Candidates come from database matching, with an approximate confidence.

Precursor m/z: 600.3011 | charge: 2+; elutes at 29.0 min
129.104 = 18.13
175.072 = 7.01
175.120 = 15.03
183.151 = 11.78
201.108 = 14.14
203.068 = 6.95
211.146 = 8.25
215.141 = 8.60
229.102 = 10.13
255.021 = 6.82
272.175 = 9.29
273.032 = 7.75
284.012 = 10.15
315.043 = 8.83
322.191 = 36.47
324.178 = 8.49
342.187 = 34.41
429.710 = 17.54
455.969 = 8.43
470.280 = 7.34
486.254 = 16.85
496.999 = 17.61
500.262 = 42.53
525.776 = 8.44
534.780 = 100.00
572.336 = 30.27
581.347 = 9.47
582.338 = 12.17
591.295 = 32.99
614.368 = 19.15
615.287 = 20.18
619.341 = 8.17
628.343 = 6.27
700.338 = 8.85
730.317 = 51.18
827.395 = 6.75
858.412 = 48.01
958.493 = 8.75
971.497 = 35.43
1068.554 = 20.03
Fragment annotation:
* 175.12 = y1 +R
* 500.26 = y4 +HTS
* 615.29 = y5 +D
* 730.32 = y6 +D
* 858.41 = y7 +K
* 429.71 = y7^2+
* 971.50 = y8 +L
* 486.25 = y8^2+
* 1068.55 = y9 +P
* 534.78 = y9^2+
* 229.10 = b2 +MP
* 342.19 = b3 +L
* 470.28 = b4 +K
* 700.34 = b6 +DD
* 525.78 = y9-18^2+
* 324.18 = b3-18
* 201.11 = a2
* 591.30 = parent-18^2+
* 183.15 = int PL-28
* 211.15 = int PL
Proposed peptide: MPLKDDHTSR
Confidence: 99%
Could also be: none
Share of listed intensity explained: 67%
From protein: General transcription and DNA repair factor IIH helicase/translocase subunit XPB (ERCC3, P19447)
Residues: 65-74
Measured neutral mass: 1198.588 Da

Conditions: Origin (species): Homo sapiens. Peptide fragmentation: HCD.